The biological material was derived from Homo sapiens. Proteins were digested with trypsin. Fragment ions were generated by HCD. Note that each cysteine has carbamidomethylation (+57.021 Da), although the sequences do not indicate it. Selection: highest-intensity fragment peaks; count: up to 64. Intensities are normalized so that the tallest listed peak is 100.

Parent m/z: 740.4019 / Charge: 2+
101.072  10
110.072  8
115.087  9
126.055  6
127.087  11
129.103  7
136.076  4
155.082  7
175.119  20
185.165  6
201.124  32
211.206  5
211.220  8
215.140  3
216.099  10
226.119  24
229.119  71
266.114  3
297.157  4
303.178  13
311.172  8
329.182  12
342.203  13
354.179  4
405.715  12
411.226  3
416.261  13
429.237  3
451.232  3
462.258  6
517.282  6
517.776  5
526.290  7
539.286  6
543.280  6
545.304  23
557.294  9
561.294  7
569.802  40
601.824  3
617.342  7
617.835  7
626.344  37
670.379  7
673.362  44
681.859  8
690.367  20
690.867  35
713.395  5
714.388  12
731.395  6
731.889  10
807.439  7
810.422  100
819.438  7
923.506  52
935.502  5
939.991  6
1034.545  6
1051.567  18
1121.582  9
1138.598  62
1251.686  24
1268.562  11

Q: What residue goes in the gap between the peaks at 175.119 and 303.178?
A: The spacing of 128.059 matches glutamine (Q), whose residue mass is 128.059.

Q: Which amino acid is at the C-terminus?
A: R (arginine).

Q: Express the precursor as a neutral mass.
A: The expression (m/z − 1.00728) × 2 evaluates to 1478.789 Da.

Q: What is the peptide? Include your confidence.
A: {"VQ(deam)ISQLHQEIQR": "confident"}

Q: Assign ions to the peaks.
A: 101.072 (Q immonium) | 110.072 (H immonium) | 175.119 (y1) | 201.124 (a2) | 216.099 (SQ internal) | 229.119 (b2) | 303.178 (y2) | 311.172 (ISQ-H2O internal) | 329.182 (ISQ internal) | 342.203 (b3) | 405.715 (y6 2+) | 411.226 (b4-H2O) | 416.261 (y3) | 429.237 (b4) | 462.258 (y7 2+) | 517.282 (y8-H2O 2+) | 517.776 (y8-NH3 2+) | 526.290 (y8 2+) | 539.286 (b5-H2O) | 545.304 (y4) | 557.294 (b5) | 561.294 (y9-NH3 2+) | 569.802 (y9 2+) | 617.342 (y10-H2O 2+) | 617.835 (y10-NH3 2+) | 626.344 (y10 2+) | 670.379 (b6) | 673.362 (y5) | 681.859 (y11-H2O 2+) | 690.867 (y11 2+) | 731.395 (p-H2O 2+) | 731.889 (p-NH3 2+) | 807.439 (b7) | 810.422 (y6) | 923.506 (y7) | 935.502 (b8) | 1034.545 (y8-NH3) | 1051.567 (y8) | 1121.582 (y9-NH3) | 1138.598 (y9) | 1251.686 (y10)

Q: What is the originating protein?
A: Keratin, type II cytoskeletal 78 (KRT78, Q8N1N4), residues 327 to 338.

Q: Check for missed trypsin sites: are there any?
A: No site was missed.